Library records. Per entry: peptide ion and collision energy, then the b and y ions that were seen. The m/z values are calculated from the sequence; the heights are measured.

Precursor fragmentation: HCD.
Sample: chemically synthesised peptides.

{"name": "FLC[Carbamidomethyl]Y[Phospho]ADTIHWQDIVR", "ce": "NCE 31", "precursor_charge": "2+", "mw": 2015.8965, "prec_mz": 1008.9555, "msms": [[175.119, 30, "y1"], [261.160, 16, "b2"], [274.187, 4, "y2"], [387.271, 30, "y3"], [421.190, 14, "b3"], [502.298, 14, "y4"], [630.357, 26, "y5"], [664.220, 3, "b4"], [735.257, 9, "b5"], [798.864, 10, "y12++"], [816.436, 66, "y6"], [878.879, 53, "y13++"], [935.421, 15, "y14++"], [953.495, 100, "y7"], [1066.579, 28, "y8"], [1167.627, 30, "y9"], [1201.475, 12, "b9"], [1282.654, 27, "y10"], [1353.691, 24, "y11"], [1387.554, 5, "b10"], [1630.640, 5, "b12"]]}

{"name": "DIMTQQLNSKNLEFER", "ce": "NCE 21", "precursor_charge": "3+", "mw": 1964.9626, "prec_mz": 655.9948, "msms": [[229.118, 21, "b2"], [360.159, 6, "b3"], [451.230, 2, "y3"], [461.206, 3, "b4"], [511.767, 3, "y8++"], [568.788, 6, "y9++"], [580.292, 24, "b10++"], [625.330, 6, "y10++"], [637.314, 2, "b11++"], [689.360, 10, "y11++"], [693.357, 1, "y5"], [693.856, 3, "b12++"], [717.324, 1, "b6"], [753.389, 15, "y12++"], [803.913, 52, "y13++"], [807.400, 2, "y6"], [830.408, 2, "b7"], [869.433, 100, "y14++"]]}

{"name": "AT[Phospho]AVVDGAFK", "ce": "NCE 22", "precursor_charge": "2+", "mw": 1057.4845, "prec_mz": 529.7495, "msms": [[147.113, 9, "y1"], [253.058, 19, "b2"], [294.181, 5, "y2"], [324.096, 7, "b3"], [368.205, 4, "y7++"], [403.724, 5, "y8++"], [422.240, 14, "y4"], [423.164, 26, "b4"], [537.267, 26, "y5"], [636.335, 100, "y6"], [735.404, 48, "y7"], [806.441, 47, "y8"]]}

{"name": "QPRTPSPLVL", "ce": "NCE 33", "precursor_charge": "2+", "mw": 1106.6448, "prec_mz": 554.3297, "msms": [[132.102, 14, "y1"], [226.119, 1, "b2"], [231.170, 34, "y2"], [334.180, 2, "b6++"], [344.254, 2, "y3"], [382.706, 14, "b7++"], [439.248, 7, "b8++"], [441.307, 4, "y4"], [483.267, 2, "b4"], [488.782, 5, "b9++"], [667.352, 30, "b6"], [764.405, 2, "b7"], [877.489, 100, "b8"], [976.557, 9, "b9"], [979.594, 2, "y9"]]}

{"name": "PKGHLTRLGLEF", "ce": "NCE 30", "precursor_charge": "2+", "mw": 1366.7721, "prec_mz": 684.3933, "msms": [[166.086, 24, "y1"], [226.155, 49, "b2"], [283.176, 13, "b3"], [295.129, 8, "y2"], [420.235, 16, "b4"], [480.791, 6, "b9++"], [533.319, 19, "b5"], [537.333, 28, "b10++"], [543.309, 12, "y9++"], [571.819, 50, "y10++"], [601.854, 78, "b11++"], [635.867, 80, "y11++"], [734.420, 11, "y6"], [790.468, 6, "b7"], [835.467, 45, "y7"], [903.552, 8, "b8"], [948.551, 48, "y8"], [1073.658, 7, "b10"], [1085.610, 19, "y9"], [1142.632, 100, "y10"], [1270.727, 7, "y11"]]}

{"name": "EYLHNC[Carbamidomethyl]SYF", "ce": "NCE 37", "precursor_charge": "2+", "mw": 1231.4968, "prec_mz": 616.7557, "msms": [[166.086, 100, "y1"], [293.113, 10, "b2"], [329.150, 15, "y2"], [543.256, 21, "b4"], [657.299, 21, "b5"], [817.330, 11, "b6"], [904.362, 10, "b7"]]}

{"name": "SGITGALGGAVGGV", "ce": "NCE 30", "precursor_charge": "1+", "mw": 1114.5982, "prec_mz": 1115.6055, "msms": [[258.145, 10, "b3"], [359.193, 11, "b4"], [416.214, 9, "b5"], [459.256, 50, "y6"], [487.251, 100, "b6"], [516.278, 37, "y7"], [600.335, 57, "b7"], [629.362, 52, "y8"], [657.357, 23, "b8"], [714.378, 58, "b9"]]}